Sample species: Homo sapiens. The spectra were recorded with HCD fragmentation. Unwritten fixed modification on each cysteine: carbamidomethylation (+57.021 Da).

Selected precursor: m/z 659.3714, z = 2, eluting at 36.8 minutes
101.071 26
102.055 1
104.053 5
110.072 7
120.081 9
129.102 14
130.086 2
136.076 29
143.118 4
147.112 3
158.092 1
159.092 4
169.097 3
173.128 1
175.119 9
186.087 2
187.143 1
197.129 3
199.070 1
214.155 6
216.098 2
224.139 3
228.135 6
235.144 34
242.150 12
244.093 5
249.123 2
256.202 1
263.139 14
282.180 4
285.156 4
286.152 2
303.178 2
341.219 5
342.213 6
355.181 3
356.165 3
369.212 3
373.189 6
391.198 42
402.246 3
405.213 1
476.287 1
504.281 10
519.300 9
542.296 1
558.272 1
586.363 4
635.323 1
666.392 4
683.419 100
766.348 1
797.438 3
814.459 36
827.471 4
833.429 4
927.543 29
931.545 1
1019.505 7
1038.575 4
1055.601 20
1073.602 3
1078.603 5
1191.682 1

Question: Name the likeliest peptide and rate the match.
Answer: YVQLMPALVQR 0.99

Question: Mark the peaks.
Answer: 683.419 [y6], 391.198 [b3], 814.459 [y7], 235.144 [a2], 927.543 [y8], 136.076 [imm(Y)], 101.071 [imm(Q)], 1055.601 [y9], 263.139 [b2], 242.150 [int(QL)], 504.281 [b4], 175.119 [y1], 228.135 [int(VQ)], 373.189 [b3-H2O], 342.213 [y6(2+)], 214.155 [int(QL-CO)], 341.219 [int(VQL)], 104.053 [imm(M)], 586.363 [y5], 1038.575 [y9-NH3], 282.180 [int(PAL)], 666.392 [y6-NH3], 402.246 [y3], 797.438 [y7-NH3], 169.097 [int(PA)], 286.152 [y2-NH3], 303.178 [y2], 476.287 [a4], 158.092 [y1-NH3], 635.323 [b5]

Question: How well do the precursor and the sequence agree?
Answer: Theoretical m/z = 659.3710, thus error = +0.6 ppm.